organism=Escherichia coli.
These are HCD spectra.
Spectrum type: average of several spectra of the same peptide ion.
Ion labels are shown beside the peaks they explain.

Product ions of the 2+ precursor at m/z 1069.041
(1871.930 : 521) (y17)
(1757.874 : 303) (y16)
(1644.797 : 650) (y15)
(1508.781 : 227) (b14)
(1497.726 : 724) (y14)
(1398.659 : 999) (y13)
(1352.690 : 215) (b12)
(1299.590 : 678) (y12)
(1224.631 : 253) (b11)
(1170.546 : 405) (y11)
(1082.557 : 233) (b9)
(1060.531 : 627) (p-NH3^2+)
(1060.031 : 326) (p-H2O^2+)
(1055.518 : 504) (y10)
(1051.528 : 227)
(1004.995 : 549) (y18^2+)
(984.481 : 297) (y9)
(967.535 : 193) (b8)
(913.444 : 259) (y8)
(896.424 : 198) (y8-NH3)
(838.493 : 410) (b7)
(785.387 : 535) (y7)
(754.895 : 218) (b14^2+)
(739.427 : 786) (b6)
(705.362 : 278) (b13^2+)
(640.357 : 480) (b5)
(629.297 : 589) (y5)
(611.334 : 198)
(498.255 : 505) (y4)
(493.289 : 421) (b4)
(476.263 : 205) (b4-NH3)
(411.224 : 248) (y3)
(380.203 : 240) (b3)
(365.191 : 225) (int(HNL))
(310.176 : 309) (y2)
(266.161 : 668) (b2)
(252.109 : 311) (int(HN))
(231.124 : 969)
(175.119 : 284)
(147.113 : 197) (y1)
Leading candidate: KHNLFVVEDAAQGVMSTYK (0.99)
Elemental formula: C95H149N25O29S
Theoretical neutral mass: 2136.0674 Da
Intensity explained: 90%
Bonds covered: 18 of 18
Source protein: dTDP-4-amino-4,6-dideoxygalactose transaminase (wecE, P27833)
Position in protein: 144-162
Protein's organism: Escherichia coli